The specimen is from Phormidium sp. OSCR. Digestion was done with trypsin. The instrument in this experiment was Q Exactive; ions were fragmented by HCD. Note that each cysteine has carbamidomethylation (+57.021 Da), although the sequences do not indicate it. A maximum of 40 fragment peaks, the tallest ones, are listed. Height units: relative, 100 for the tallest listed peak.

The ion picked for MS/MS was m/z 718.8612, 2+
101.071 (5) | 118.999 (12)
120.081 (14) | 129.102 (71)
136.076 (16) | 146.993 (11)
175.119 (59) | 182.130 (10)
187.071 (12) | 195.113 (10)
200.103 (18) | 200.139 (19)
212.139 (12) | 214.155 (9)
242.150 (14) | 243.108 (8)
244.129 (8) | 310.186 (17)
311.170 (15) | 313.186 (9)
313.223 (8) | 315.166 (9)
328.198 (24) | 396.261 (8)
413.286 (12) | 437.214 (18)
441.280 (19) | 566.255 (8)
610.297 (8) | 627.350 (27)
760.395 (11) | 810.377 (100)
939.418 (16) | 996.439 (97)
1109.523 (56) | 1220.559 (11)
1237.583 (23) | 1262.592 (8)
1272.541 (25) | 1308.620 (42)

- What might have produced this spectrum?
  1. KAQLGEPFEFDR [99%]

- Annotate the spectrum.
  immonium Q (101.07), immonium F (120.08), y1 (175.12), b2-H2O (182.13), int. GE (187.07), int. AQ (200.10), b2 (200.14), int. QL-CO (214.16), int. QL (242.15), b3-H2O (310.19), b3-NH3 (311.17), int. AQL (313.19), b3 (328.20), a4 (413.29), y3 (437.21), b4 (441.28), y4 (566.26), b6 (627.35), y6 (810.38), y7 (939.42), y8 (996.44), y9 (1109.52), y10-NH3 (1220.56), y10 (1237.58), b11 (1262.59), y11 (1308.62)

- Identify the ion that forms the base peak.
  Ion: y6. m/z: 810.377. Corresponds to the last 6 residues (PFEFDR), charge 1+.

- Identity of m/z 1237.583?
  Assignment for m/z 1237.583: y10, i.e. the last 10 residues (QLGEPFEFDR), charge 1+.

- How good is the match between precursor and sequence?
  The m/z should be 718.8621 in theory, so the error is -1.2 ppm.

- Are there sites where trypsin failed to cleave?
  Yes: after K1 (1 in all).